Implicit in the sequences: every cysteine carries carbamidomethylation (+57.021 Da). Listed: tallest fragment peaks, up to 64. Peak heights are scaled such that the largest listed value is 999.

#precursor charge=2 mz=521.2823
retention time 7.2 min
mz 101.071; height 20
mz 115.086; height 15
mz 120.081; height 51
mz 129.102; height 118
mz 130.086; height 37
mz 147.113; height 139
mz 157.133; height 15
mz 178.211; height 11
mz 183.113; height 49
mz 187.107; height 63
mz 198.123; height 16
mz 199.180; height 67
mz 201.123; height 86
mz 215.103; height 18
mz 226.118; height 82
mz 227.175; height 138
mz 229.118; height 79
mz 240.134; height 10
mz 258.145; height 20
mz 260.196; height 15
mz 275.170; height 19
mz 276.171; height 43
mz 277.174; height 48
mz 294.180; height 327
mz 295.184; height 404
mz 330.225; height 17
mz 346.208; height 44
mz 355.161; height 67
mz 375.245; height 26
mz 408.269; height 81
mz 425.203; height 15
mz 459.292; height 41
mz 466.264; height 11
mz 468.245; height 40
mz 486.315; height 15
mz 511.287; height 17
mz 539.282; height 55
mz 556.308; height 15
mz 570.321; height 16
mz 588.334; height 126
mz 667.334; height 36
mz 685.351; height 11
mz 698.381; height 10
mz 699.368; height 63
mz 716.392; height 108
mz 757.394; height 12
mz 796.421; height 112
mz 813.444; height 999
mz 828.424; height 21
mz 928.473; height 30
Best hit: LDPQELAQK (0.99)
Modified residues: none | Molecular formula: C45H76N12O16 | Theoretical neutral mass: 1040.5502 Da | Matched intensity: 60% | Bonds covered: 8 of 8 | Neutral mass: 1040.550 Da | Residues the ladder does not order: none
Peak annotations:
  813.44 y7
  147.11 y1
  588.33 y5
  129.10 y1-H2O
  796.42 y7-NH3
  716.39 y6
  201.12 a2
  226.12 int. PQ
  229.12 b2
  355.16 int. PQE
  699.37 y6-NH3
  539.28 int. PQELA
  346.21 y3
  459.29 y4
  468.25 int. PQEL
  130.09 y1-NH3
  928.47 y8
  101.07 immonium Q
  258.15 y2-NH3
  275.17 y2
  198.12 int. PQ-CO
  570.32 y5-H2O
  698.38 y6-H2O

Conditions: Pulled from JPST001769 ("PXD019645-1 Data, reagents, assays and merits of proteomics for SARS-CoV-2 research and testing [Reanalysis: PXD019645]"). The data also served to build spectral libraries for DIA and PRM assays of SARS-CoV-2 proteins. Digestion enzyme: trypsin. Instrument: Orbitrap Fusion Lumos.